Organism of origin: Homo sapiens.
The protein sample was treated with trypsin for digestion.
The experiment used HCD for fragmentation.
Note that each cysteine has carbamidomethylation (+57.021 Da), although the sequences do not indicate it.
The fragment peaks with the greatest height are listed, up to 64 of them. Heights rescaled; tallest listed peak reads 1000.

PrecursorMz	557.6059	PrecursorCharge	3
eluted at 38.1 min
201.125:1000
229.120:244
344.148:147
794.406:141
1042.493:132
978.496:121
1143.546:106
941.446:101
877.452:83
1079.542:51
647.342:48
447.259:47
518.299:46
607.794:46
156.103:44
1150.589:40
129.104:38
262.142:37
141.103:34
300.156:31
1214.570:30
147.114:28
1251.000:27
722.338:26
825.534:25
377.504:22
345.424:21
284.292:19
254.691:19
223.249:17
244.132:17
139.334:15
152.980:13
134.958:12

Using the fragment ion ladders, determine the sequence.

Precursor m/z = 557.6059, charge = 3+, neutral mass = 1669.796 Da.

y ions in order from the C-terminus, measured from water plus a proton (19.018):
y1 147.114: +128.096 = K
y2 262.142: +115.028 = D
y4 447.259: +185.117 = a gap that could be G + K
y5 518.299: +71.040 = A
y6 647.342: +129.043 = E
y7 794.406: +147.064 = F
y8 941.446: +147.040 = M(+15.99)
y9 1042.493: +101.047 = T
y10 1143.546: +101.053 = T
y11 1214.570: +71.024 = A
Taking the last y ion from MH+ leaves 456.23 = an open gap

Here is the b series, read from the N-terminus and starting from a proton (1.007):
b2 229.120: +228.113 = a gap that could be D + L/I, or E + V, or M + P
b3 344.148: +115.028 = D

Joining the ladders at b 344.148 and y 1214.570: 113.09 = L/I

What the steps support is [228.113 Da]DLATTM[Oxidation]FEA[185.117 Da]DK; they leave the rest open. Any L could be I.

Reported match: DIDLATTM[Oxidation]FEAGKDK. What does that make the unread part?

DI weighs 228.111, for the gap of 228.113.
GK weighs 185.116, for the gap of 185.117.
Calculated mass 1669.787 Da; observed 1669.796 Da.

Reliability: 99%
Fragment assignments:
147.114: y1
262.142: y2
447.259: y4
518.299: y5
647.342: y6
794.406: y7
941.446: y8
1042.493: y9
1143.546: y10
1214.570: y11
607.794: y11²⁺
229.120: b2
344.148: b3
129.104: y1-H2O
244.132: y2-H2O
877.452: y8-CH4SO
978.496: y9-CH4SO
1079.542: y10-CH4SO
1150.589: y11-CH4SO
201.125: a2
300.156: internal-DLA